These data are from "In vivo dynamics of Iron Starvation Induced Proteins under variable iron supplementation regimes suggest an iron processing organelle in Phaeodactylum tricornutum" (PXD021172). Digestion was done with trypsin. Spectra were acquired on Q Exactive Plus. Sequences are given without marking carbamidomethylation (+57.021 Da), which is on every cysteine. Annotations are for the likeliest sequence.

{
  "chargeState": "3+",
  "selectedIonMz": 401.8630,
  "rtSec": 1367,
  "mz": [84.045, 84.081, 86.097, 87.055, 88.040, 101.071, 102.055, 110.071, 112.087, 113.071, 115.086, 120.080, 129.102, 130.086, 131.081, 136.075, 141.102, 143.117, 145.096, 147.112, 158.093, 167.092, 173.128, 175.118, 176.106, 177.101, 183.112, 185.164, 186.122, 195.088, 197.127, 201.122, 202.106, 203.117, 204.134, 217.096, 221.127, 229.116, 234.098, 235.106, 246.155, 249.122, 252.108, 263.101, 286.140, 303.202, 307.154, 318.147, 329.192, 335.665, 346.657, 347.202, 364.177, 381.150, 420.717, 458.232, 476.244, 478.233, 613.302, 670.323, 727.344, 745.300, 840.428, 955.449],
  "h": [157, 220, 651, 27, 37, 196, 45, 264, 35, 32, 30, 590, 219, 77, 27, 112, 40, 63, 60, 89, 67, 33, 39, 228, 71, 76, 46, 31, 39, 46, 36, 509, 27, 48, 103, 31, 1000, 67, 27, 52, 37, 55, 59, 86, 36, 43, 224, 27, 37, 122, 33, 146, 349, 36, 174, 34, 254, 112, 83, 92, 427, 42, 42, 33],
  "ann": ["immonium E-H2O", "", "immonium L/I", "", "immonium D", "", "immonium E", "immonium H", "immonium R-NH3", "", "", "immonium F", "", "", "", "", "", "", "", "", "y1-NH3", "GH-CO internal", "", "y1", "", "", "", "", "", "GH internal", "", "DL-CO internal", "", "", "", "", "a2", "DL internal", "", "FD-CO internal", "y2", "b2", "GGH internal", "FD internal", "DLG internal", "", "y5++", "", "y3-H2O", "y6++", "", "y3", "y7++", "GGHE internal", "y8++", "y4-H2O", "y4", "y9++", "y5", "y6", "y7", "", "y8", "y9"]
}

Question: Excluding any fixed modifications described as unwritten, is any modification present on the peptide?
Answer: Nope.

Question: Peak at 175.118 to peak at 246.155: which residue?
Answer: Taking the difference yields 71.037, in agreement with alanine (A), residue mass 71.037.

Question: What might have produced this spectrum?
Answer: TFDLGGHETAR
Estimated confidence: firm
Lower-ranked matches: none

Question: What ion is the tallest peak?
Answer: Assignment for m/z 221.127: a2, i.e. the first 2 residues (TF), charge 1+, minus CO.

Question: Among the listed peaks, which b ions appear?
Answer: b2.

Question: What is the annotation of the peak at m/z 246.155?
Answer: The identity of the m/z 246.155 peak is y2: the last 2 residues (AR), charge 1+.

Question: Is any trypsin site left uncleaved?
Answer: No missed cleavages.